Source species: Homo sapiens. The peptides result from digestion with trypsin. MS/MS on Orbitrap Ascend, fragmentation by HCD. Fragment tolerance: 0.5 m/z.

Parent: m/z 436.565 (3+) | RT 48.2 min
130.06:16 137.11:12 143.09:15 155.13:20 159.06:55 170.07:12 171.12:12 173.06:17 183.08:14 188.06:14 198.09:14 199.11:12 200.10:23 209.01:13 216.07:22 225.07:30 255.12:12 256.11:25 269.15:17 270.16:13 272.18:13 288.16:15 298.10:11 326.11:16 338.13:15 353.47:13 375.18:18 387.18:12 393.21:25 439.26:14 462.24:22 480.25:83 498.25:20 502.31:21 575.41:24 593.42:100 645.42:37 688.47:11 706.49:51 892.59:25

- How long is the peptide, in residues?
  A total of 11 residues.

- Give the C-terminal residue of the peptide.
  Lysine, i.e. K.

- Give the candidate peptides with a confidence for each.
    NTAEWLLSHTK[Label:13C(6)15N(2)] [very strong]

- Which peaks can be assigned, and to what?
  [(155.13, "y1"), (256.11, "y2"), (393.21, "y3"), (480.25, "y4"), (593.42, "y5"), (706.49, "y6"), (892.59, "y7"), (216.07, "b2"), (137.11, "y1-H2O"), (375.18, "y3-H2O"), (462.24, "y4-H2O"), (502.31, "y8-H2O^2"), (198.09, "b2-H2O"), (269.15, "b3-H2O"), (188.06, "a2"), (159.06, "Imm-W")]

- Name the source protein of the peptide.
  Purine nucleoside phosphorylase (PNP, P00491), residues 12 to 22.

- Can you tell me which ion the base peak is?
  That peak, m/z 593.42, is y5: the last 5 residues (LSHTK), charge 1+.